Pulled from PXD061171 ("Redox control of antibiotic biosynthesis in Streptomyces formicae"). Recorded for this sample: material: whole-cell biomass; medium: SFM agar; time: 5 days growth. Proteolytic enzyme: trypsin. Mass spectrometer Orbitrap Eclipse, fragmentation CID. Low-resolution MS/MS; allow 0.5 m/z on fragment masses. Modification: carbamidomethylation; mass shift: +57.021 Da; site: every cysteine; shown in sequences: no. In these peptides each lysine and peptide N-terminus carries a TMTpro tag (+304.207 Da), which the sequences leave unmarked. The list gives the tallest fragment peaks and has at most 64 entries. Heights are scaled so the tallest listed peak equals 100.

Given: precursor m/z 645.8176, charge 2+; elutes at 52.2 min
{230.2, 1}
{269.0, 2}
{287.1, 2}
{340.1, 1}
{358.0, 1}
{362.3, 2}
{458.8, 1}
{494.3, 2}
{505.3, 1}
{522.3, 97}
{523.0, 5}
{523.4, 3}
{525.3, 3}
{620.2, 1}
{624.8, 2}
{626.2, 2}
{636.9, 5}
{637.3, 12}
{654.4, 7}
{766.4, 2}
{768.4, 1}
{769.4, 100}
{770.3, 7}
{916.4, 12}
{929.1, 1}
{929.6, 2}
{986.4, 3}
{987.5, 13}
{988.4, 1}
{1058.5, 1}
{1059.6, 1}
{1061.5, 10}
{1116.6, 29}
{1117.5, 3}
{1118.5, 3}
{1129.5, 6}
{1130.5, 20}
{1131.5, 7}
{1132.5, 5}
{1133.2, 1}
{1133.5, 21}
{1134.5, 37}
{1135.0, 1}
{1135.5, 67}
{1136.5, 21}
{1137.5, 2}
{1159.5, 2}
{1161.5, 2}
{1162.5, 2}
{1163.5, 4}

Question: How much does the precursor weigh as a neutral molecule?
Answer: 1289.621 Da = 2 × (m/z − 1.00728).

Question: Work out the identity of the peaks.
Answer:
522.3: y4
637.3: y5
766.4: y6
525.3: b2
654.4: b3
769.4: b4
916.4: b5
987.5: b6
1116.6: b7
636.9: p-H2O^2
770.3: b4 isotope
988.4: b6 isotope
1117.5: b7 isotope

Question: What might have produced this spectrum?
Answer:
- GYEDFAER - 99%

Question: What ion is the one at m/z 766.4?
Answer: m/z 766.4 is due to y6, that is, the last 6 residues (EDFAER), charge 1+.

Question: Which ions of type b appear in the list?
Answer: b2, b3, b4, b5, b6 and b7.

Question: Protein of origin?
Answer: Sugar phosphate isomerase/epimerase (J4032_13740, A0ABY3WPM4), residues 154 to 161 (other genes whose proteins hold it: 1).